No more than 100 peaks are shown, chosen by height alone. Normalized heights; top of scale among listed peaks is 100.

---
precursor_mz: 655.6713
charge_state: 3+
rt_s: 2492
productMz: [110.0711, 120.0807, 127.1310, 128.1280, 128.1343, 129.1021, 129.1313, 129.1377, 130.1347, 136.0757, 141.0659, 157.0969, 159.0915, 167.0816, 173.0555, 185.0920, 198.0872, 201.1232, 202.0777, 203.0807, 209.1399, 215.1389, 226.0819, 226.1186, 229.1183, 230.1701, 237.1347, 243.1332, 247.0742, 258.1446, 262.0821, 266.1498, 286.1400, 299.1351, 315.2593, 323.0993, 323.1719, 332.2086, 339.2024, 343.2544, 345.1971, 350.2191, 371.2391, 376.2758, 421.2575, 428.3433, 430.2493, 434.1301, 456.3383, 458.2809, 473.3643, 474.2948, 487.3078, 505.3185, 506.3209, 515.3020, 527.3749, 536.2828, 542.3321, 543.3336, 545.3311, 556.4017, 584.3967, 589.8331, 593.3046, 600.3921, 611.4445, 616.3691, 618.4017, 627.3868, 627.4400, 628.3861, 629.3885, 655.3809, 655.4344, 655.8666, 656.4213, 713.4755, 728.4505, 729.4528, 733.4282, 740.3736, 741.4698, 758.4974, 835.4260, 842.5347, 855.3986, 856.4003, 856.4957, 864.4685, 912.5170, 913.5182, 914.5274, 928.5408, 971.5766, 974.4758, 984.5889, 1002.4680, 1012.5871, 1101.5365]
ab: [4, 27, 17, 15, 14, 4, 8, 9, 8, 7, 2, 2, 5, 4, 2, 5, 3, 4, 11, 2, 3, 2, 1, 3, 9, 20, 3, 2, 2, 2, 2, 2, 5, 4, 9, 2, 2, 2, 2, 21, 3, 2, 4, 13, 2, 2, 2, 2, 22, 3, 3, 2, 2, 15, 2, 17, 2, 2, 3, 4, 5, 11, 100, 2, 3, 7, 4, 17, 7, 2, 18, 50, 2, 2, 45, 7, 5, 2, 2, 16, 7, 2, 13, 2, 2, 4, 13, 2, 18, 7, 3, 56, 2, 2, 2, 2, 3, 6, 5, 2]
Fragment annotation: 376.2758 (y1+ +K(tmt)), 505.3185 (y2+ +E), 618.4017 (y3+ +I), 733.4282 (y4+ +D), 864.4685 (y5+ +M), 237.1347 (b2+ +HV), 350.2191 (b3+ +L), 421.2575 (b4+ +A), 536.2828 (b5+ +D), 593.3046 (b6+ +G), 740.3736 (b7+ +F), 855.3986 (b8+ +D), 1002.4680 (b9+ +F), 1101.5365 (b10+ +V), 487.3078 (y2-H2O+), 600.3921 (y3-H2O+), 332.2086 (b3-H2O+), 209.1399 (a2+), 974.4758 (a9+), 110.0711 (H immonium), 120.0807 (F immonium), 230.1701 (whole tag), 127.1310 (reporter), 128.1280 (reporter), 128.1343 (reporter), 129.1313 (reporter), 129.1377 (reporter), 130.1347 (reporter), 506.3209 (y2+ iso1), 856.4003 (b8+ iso1)
Putative peptide: HVLADGFDFVMDIEK(tmt) 99%
Modifications: a TMT 6/10/11-plex tag on K15
Molecular formula: C87[13C]4H138N19[15N]O26S
Precursor error: +0.2 ppm
Intensity explained: 28%
Bond coverage: 13 of 14
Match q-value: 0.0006
Order not fixed by the main ion series: H1-V2

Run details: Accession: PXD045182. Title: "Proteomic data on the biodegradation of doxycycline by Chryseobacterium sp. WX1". Sample origin: Chryseobacterium sp. P567. Sample conditions: strain: WX1; material: cells; time: 24 h; medium: doxycycline degradation medium. The protein sample was treated with trypsin for digestion. Spectra from Orbitrap Exploris 480, fragmentation method HCD.